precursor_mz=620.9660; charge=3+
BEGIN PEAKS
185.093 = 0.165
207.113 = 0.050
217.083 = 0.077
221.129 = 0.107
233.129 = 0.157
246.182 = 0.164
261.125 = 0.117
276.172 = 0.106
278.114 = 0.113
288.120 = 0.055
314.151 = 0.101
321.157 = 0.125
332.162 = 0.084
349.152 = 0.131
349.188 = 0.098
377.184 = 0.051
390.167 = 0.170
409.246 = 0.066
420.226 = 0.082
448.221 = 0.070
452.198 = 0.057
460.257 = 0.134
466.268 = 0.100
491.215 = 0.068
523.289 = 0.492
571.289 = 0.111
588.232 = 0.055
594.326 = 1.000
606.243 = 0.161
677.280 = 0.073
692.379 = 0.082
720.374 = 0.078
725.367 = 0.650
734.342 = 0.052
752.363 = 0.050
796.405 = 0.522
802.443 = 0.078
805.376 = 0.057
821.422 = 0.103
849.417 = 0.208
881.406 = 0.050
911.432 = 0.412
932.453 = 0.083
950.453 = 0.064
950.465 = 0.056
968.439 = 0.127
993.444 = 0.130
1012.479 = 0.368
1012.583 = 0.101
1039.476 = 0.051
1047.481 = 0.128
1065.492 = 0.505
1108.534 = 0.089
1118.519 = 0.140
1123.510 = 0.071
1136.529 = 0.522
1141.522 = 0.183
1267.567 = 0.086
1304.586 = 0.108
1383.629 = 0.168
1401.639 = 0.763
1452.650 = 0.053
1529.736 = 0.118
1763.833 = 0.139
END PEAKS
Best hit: PSFKPYETDAMAGGYVK
Probability: 0.99
Mods: none
Explained intensity: 86%
Bonds covered: 15 of 16
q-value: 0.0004
Neutral mass: 1859.876 Da
Termini: one end was not made by the enzyme
Residues whose order the peaks leave open: V16-K17
Fragment matches: b2 (185.093), internal TD (217.083), internal PY-CO (233.129), y2 (246.182), internal PY (261.125), internal FK (276.172), internal GGY (278.114), internal TDA (288.120), b3-H2O (314.151), b3 (332.162), internal AGGY (349.152), internal GGYV (377.184), internal PYE (390.167), y3 (409.246), b4 (460.257), y4 (466.268), internal PYET (491.215), y5 (523.289), y6 (594.326), internal PYETD (606.243), internal PYETDA (677.280), a6 (692.379), b6 (720.374), y7 (725.367), y8 (796.405), a7 (821.422), b7 (849.417), y9 (911.432), b8-H2O (932.453), b8 (950.465), y10 (1012.479), b9-H2O (1047.481), b9 (1065.492), a10 (1108.534), b10-H2O (1118.519), y11-H2O (1123.510), b10 (1136.529), y11 (1141.522), b11 (1267.567), y12 (1304.586), y13-H2O (1383.629), y13 (1401.639), b14 (1452.650), y14 (1529.736), y16 (1763.833)

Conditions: The sample comes from Saccharomyces cerevisiae. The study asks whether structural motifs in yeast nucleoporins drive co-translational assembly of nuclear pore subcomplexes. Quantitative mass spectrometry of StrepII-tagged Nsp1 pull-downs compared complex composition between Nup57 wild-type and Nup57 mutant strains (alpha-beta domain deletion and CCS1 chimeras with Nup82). Sample details: material: affinity pull-down eluate. Protease used: trypsin. Acquired on Orbitrap Fusion Lumos. Charge deconvolution was applied to those fragments whose charge was readable.